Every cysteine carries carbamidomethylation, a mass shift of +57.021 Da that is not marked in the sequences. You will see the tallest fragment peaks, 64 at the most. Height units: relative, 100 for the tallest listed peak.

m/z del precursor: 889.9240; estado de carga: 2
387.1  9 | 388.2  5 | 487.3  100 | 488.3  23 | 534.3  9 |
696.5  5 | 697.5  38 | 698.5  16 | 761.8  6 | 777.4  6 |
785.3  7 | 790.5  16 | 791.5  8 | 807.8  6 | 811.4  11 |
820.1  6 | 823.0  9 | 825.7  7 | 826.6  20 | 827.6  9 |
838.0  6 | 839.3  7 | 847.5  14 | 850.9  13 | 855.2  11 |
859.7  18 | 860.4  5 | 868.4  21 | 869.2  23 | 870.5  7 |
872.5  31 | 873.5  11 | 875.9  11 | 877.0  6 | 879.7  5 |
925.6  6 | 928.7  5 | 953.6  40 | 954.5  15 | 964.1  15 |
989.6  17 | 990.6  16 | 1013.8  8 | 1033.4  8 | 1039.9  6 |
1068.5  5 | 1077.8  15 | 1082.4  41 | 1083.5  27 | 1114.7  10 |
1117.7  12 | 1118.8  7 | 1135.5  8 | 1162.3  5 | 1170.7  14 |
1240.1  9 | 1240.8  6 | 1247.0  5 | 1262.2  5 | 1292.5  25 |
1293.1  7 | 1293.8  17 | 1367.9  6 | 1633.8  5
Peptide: (+43.01)-DVEFQQYEPIPGWK
Assignment confidence: strong
Monoisotopic mass: 1777.8312 Da; Cleavages seen: 7 of 13; From protein: Copper-binding protein CutI (cutI, P94431); Location: 65-78
Fragment matches: b3 at 387.1 | y4 at 487.3 | y4 iso1 at 488.3 | b4 at 534.3 | y6 at 697.5 | y6 iso1 at 698.5 | b6 at 790.5 | b6 iso1 at 791.5 | y7 at 826.6 | y7 iso1 at 827.6 | a7 at 925.6 | b7 at 953.6 | b7 iso1 at 954.5 | y8 at 989.6 | b8 at 1082.4 | b8 iso1 at 1083.5 | y9 at 1117.7 | y9 iso1 at 1118.8 | b10 at 1292.5

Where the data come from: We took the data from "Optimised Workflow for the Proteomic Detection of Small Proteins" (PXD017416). Organism of origin: Bacillus subtilis subsp. subtilis str. 168. Sample conditions: strain: 168 trp+; material: cells; extract: Lys-C digest; method: LTQ Orbitrap Elite, CID. The experiment used CID for fragmentation. Low-resolution MS/MS; allow 0.5 m/z on fragment masses.